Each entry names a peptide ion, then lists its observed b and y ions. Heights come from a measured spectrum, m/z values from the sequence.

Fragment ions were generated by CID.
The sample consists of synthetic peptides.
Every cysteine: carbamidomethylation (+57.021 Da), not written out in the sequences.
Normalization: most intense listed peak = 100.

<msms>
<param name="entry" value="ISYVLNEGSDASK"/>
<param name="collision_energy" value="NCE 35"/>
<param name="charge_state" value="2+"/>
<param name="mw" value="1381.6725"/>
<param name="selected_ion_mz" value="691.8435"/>
<mz_values>201.123 234.145 305.182 347.156 364.187 404.178 420.209 460.720 463.255 507.241 510.254 564.262 576.339 591.786 635.302 807.348 819.425 876.446 920.432 963.478 1019.500 1078.505 1149.542 1182.564 1236.574 1269.596</mz_values>
<intensity_values>2 8 10 5 11 1 8 3 41 11 1 50 25 67 11 100 12 5 95 4 35 9 11 20 8 6</intensity_values>
<ion>"b2" "y2" "y3" "y7^2+" "b3" "y8^2+" "y4" "y9^2+" "b4" "y5" "y10^2+" "y6" "b5" "y11^2+" "y12^2+" "y8" "b7" "b8" "y9" "b9" "y10" "b10" "b11" "y11" "b12" "y12"</ion>
</msms>

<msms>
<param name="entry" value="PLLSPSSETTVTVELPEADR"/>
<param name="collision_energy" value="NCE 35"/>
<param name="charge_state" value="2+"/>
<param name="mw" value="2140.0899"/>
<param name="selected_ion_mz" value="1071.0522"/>
<mz_values>324.228 361.183 411.260 490.226 508.313 587.278 595.345 615.322 682.377 700.362 730.367 811.420 817.399 829.405 865.926 909.442 912.467 928.473 965.984 1013.515 1022.526 1029.521 1112.583 1128.589 1213.631 1229.637 1312.699 1330.685 1441.742 1459.728 1546.760 1554.826 1633.792 1651.879 1730.844 1780.922 1817.876 1851.959 1930.960 1966.986</mz_values>
<intensity_values>2 4 8 2 1 62 2 1 3 42 1 14 1 64 19 10 6 25 4 10 2 100 20 25 10 24 10 26 18 11 7 20 7 1 67 2 19 1 3 5</intensity_values>
<ion>"b3" "y3" "b4" "y4" "b5" "y5" "b6" "y11^2+" "b7" "y6" "y13^2+" "b8" "y15^2+" "y7" "y16^2+" "y17^2+" "b9" "y8" "y18^2+" "b10" "y19^2+" "y9" "b11" "y10" "b12" "y11" "b13" "y12" "b14" "y13" "y14" "b15" "y15" "b16" "y16" "b17" "y17" "b18" "y18" "b19"</ion>
</msms>

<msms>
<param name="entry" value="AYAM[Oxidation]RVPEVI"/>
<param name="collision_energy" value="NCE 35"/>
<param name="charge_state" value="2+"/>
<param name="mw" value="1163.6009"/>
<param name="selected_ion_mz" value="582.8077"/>
<mz_values>231.170 235.108 305.144 306.145 354.679 356.721 360.213 403.205 430.239 453.180 457.266 465.758 467.726 517.260 547.289 556.334 609.281 708.350 712.435 805.403 859.471 930.508 934.445 1033.514 1093.571</mz_values>
<intensity_values>4 2 1 1 1 1 1 1 1 2 48 9 16 100 1 3 3 58 2 1 3 6 11 4 1</intensity_values>
<ion>"y2" "b2" "b5^2+" "b3" "b6^2+" "y6^2+" "y3" "b7^2+" "y7^2+" "b4" "y4" "y8^2+" "b8^2+" "b9^2+" "y9^2+" "y5" "b5" "b6" "y6" "b7" "y7" "y8" "b8" "b9" "y9"</ion>
</msms>

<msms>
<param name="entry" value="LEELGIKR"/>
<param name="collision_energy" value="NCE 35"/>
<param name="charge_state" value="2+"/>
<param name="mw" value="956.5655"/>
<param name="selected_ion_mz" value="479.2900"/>
<mz_values>175.119 237.163 243.134 293.705 303.214 358.227 372.177 416.298 422.748 473.319 485.261 542.282 586.404 655.366 715.446 783.461 844.489</mz_values>
<intensity_values>20 1 54 5 12 47 36 12 31 70 2 6 53 6 100 4 8</intensity_values>
<ion>"y1" "y4^2+" "b2" "y5^2+" "y2" "y6^2+" "b3" "y3" "y7^2+" "y4" "b4" "b5" "y5" "b6" "y6" "b7" "y7"</ion>
</msms>

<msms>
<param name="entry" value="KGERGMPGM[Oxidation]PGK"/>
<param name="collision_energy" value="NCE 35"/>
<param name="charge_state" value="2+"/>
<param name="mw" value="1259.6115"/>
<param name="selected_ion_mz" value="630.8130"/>
<mz_values>204.134 301.187 315.166 395.683 407.205 471.267 505.244 529.250 538.255 557.760 566.766 602.297 659.329 733.337 756.382 790.359 813.404 946.460 960.439 1114.513 1132.524</mz_values>
<intensity_values>1 60 7 2 3 15 10 13 23 21 100 28 24 3 9 10 3 2 89 6 9</intensity_values>
<ion>"y2" "y3" "b3" "y8^2+" "b8^2+" "b4" "y5" "b10^2+" "y10^2+" "b11^2+" "y11^2+" "y6" "b6" "y7" "b7" "y8" "b8" "y9" "b9" "b11" "y11"</ion>
</msms>

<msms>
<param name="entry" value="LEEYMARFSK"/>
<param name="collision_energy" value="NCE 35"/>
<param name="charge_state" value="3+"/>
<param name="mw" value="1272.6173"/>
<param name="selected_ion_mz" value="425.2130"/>
<mz_values>147.113 191.110 234.145 243.134 269.161 304.679 372.177 381.213 447.213 451.731 516.253 520.747 535.240 537.314 564.263 580.774 608.352 666.280 737.317 739.392 893.419 902.455</mz_values>
<intensity_values>1 1 1 15 1 1 3 1 1 7 100 1 1 1 1 46 1 1 1 1 1 1</intensity_values>
<ion>"y1" "y3^2+" "y2" "b2" "y4^2+" "y5^2+" "b3" "y3" "b7^2+" "y7^2+" "y8^2+" "b8^2+" "b4" "y4" "b9^2+" "y9^2+" "y5" "b5" "b6" "y6" "b7" "y7"</ion>
</msms>

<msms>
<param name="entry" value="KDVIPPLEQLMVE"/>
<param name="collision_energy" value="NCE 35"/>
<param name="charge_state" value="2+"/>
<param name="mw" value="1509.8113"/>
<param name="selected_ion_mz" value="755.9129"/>
<mz_values>244.129 247.129 343.198 378.169 382.239 456.282 491.253 553.334 567.332 619.312 632.852 650.387 682.386 763.471 861.439 892.514 958.491 1020.572 1055.544 1133.656 1168.628 1264.697 1267.697 1363.765 1382.724</mz_values>
<intensity_values>9 3 1 1 1 82 1 3 2 3 5 1 36 3 1 3 3 2 100 4 1 9 1 1 1</intensity_values>
<ion>"b2" "y2" "b3" "y3" "b7^2+" "b4" "y4" "b5" "b10^2+" "y5" "b11^2+" "b6" "b12^2+" "b7" "y7" "b8" "y8" "b9" "y9" "b10" "y10" "b11" "y11" "b12" "y12"</ion>
</msms>

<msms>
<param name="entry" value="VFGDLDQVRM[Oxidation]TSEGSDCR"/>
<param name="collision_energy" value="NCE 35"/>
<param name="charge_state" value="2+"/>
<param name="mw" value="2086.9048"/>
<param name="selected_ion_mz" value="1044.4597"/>
<mz_values>304.166 335.150 419.193 450.177 532.277 537.209 589.287 594.230 647.304 657.282 683.327 721.312 723.273 775.362 778.825 810.305 835.367 874.430 877.388 892.881 911.352 957.404 994.925 1030.532 1058.388 1177.567 1214.489 1278.615 1365.647 1441.616 1494.689 1556.643 1638.743 1669.727 1753.770 1841.775 1913.800</mz_values>
<intensity_values>1 100 2 3 4 5 3 38 10 1 3 81 4 4 6 8 92 5 2 5 16 6 24 8 1 2 4 2 2 1 20 1 2 1 88 2 4</intensity_values>
<ion>"b3" "y2" "b4" "y3" "b5" "y4" "b10^2+" "y5" "b6" "y11^2+" "b12^2+" "y12^2+" "y6" "b7" "y13^2+" "y7" "y14^2+" "b8" "b16^2+" "y15^2+" "y8" "b17^2+" "y17^2+" "b9" "y9" "b10" "y10" "b11" "b12" "y12" "b13" "y13" "b15" "y14" "b16" "y16" "b17"</ion>
</msms>

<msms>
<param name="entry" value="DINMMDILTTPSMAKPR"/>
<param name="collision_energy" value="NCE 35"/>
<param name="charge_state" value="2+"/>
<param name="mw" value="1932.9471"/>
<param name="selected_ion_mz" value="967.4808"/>
<mz_values>272.172 343.161 400.267 444.242 471.304 474.202 551.308 602.344 605.242 665.363 689.376 720.269 730.884 786.429 796.404 831.899 833.353 853.425 887.477 946.437 988.524 1047.485 1101.609 1148.533 1214.693 1329.719 1332.617 1460.760 1534.695 1591.800 1705.843 1759.843</mz_values>
<intensity_values>1 8 4 1 4 11 1 2 8 2 3 16 5 100 8 2 27 16 52 17 81 10 69 4 34 26 1 12 1 2 1 2</intensity_values>
<ion>"y2" "b3" "y3" "y8^2+" "y4" "b4" "y10^2+" "y5" "b5" "y12^2+" "y6" "b6" "y13^2+" "y7" "y14^2+" "b15^2+" "b7" "y15^2+" "y8" "b8" "y9" "b9" "y10" "b10" "y11" "y12" "b12" "y13" "b14" "y14" "y15" "b16"</ion>
</msms>

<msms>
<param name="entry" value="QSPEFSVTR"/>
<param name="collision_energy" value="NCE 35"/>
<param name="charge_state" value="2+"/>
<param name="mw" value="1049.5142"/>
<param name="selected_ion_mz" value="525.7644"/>
<mz_values>175.119 216.098 276.167 305.171 313.151 375.235 418.219 442.193 462.267 589.262 609.336 676.294 738.378 775.362 835.431 876.410 922.463</mz_values>
<intensity_values>9 12 27 1 1 24 100 1 65 2 24 1 4 1 42 5 1</intensity_values>
<ion>"y1" "b2" "y2" "y5^2+" "b3" "y3" "y7^2+" "b4" "y4" "b5" "y5" "b6" "y6" "b7" "y7" "b8" "y8"</ion>
</msms>

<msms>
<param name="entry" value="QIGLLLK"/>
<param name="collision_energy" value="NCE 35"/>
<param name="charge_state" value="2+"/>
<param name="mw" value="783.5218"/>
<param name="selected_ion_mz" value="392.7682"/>
<mz_values>147.113 242.150 260.197 272.197 299.171 328.739 373.281 412.255 486.365 525.340 543.386 638.424 656.471</mz_values>
<intensity_values>8 8 19 1 1 1 100 1 2 1 40 1 1</intensity_values>
<ion>"y1" "b2" "y2" "y5^2+" "b3" "y6^2+" "y3" "b4" "y4" "b5" "y5" "b6" "y6"</ion>
</msms>